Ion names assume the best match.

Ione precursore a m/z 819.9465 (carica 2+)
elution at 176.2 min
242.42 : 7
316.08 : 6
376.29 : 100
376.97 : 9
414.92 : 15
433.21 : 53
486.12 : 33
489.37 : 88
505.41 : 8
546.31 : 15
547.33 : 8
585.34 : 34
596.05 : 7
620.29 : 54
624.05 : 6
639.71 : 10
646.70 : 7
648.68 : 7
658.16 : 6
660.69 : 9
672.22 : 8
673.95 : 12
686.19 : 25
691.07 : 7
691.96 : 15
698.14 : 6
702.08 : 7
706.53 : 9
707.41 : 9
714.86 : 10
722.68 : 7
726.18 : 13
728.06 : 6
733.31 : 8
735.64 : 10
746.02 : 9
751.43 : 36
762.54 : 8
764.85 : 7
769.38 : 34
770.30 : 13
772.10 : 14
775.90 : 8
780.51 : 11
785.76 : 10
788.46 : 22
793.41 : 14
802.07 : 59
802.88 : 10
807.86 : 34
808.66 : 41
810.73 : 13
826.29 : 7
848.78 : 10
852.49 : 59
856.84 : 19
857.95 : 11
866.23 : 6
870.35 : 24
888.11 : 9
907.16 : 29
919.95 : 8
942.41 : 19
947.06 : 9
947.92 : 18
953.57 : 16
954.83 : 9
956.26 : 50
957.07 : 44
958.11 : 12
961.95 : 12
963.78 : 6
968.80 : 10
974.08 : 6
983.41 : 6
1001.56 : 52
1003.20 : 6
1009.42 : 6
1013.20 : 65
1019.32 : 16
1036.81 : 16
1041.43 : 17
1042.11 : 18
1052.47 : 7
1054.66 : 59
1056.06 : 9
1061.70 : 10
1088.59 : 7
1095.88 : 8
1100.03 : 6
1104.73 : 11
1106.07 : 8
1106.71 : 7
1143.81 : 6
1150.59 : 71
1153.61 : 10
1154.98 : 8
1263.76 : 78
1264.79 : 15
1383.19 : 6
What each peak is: [(376.29, "y1"), (489.37, "y2"), (1263.76, "b11"), (1150.59, "b10"), (852.49, "y5"), (1054.66, "y7"), (620.29, "y3"), (1001.56, "b9-18"), (751.43, "y4"), (585.34, "b5"), (769.38, "b7-18"), (486.12, "b4"), (686.19, "b6"), (870.35, "b8-18"), (1019.32, "b9"), (953.57, "y6"), (1264.79, "b11 13C"), (770.30, "b7-18 13C"), (1153.61, "y8"), (733.31, "y4-18 or y11(2+)")]
Candidate sequences: {"[Acetyl]-MLQAVTTTMMLK[TMT6plex]": 0.99}
Theoretical neutral mass: 1637.8757 Da
Mass error: +1.6 ppm
Bonds covered: 8 of 11
Source protein: Kcna5-prov protein (PAPYR_1353, A0ABQ8UX77)
Residues: 1-12
Taxon: Paratrimastix pyriformis
Measured neutral mass: 1637.878 Da
Stretches of unproven order: M1-A4

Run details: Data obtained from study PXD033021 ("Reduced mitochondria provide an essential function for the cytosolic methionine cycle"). Sample from Paratrimastix pyriformis. Recorded for this sample: material: cells; tmt channels: differential centrifugation subcellular fractions (LOPIT). The digesting enzyme was trypsin. Fragmentation: CID; instrument: Orbitrap Fusion. The fragment scans are low resolution (about ±0.5 m/z).